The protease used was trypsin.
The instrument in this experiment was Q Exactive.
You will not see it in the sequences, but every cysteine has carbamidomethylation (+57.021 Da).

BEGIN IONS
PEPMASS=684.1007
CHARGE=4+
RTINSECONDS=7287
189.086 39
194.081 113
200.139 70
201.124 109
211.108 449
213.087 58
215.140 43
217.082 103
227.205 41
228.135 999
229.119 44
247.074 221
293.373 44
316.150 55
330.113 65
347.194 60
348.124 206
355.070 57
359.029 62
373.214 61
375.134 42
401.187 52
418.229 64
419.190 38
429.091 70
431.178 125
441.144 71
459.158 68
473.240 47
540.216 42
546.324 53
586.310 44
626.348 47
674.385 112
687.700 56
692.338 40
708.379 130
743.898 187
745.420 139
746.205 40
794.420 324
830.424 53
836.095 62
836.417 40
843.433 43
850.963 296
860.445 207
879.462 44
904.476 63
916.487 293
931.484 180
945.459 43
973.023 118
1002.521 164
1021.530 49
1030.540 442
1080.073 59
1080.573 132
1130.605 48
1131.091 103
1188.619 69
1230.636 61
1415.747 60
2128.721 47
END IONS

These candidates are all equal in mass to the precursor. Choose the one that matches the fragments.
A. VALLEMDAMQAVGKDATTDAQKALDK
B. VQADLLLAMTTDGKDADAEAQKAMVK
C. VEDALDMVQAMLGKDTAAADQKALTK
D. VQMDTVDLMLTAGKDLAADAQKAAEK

Option D. In terms of matched b and y ions, the counts are 1 for A, 3 for B, 2 for C and 22 for D.

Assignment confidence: secure, 99%
Peak labels: b2 at 228.135, b2-17 at 211.108, y20^2+ at 1030.540, y16^2+ at 794.420, y17^2+ at 850.963, y18^2+ at 916.487, internal MD at 247.074, y8 at 860.445, internal MDT at 348.124, y15^2+ at 743.898, y9 at 931.484, y10 at 1002.521, y7 at 745.420, y21^2+ isotope at 1080.573, y14^2+ at 708.379, internal DTVD at 431.178, y19^2+ at 973.023, y6 at 674.385, internal TV at 201.124, internal DT at 217.082, a2 at 200.139, internal MDT-18 at 330.113, y4 at 418.229, y24^3+ at 836.095, y7^2+ at 373.214, y12 at 1230.636, y3 at 347.194, y14 at 1415.747, y21^2+ at 1080.073, internal DTV at 316.150, y5 at 546.324, y20-18^2+ at 1021.530, y22^2+ at 1130.605, internal DLML at 473.240, internal DL at 229.119, internal LT at 215.140, internal QMD at 375.134, internal DT-28 at 189.086